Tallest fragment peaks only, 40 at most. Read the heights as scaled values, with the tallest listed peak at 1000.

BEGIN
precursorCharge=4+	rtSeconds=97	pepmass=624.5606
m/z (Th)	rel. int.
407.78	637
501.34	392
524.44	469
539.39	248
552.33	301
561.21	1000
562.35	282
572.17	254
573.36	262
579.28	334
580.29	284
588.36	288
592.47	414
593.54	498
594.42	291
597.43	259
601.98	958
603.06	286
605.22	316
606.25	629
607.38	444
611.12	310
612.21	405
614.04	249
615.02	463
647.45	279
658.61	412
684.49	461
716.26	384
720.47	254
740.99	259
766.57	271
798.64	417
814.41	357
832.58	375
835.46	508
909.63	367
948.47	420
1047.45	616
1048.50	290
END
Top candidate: FNMPIITFIDTPGAYPGVGAEER
Reliability: 90%
Next best: none found
Modifications: none
Formula: C114H171N27O34S
Calculated mass: 2494.2202 Da
Precursor error: -2.8 ppm
Matched intensity: 28%
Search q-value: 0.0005
Neutral mass: 2494.213 Da
Fragment assignments:
- 561.21: y5
- 814.41: y8
- 601.98: y12(2+)
- 766.57: y15(2+)
- 716.26: b6
- 539.39: b9(2+)
- 647.45: b11(2+)
- 832.58: b15-18(2+)
- 909.63: b17-18(2+)
- 562.35: y5 13C

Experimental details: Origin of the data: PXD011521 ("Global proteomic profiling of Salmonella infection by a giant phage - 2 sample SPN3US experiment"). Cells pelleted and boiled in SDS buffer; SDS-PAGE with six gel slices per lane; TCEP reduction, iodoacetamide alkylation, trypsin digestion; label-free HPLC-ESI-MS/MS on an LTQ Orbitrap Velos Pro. The protease used was trypsin. Acquisition instrument: LTQ Orbitrap Velos. Fragments were measured at unit resolution, so match them within 0.5 m/z.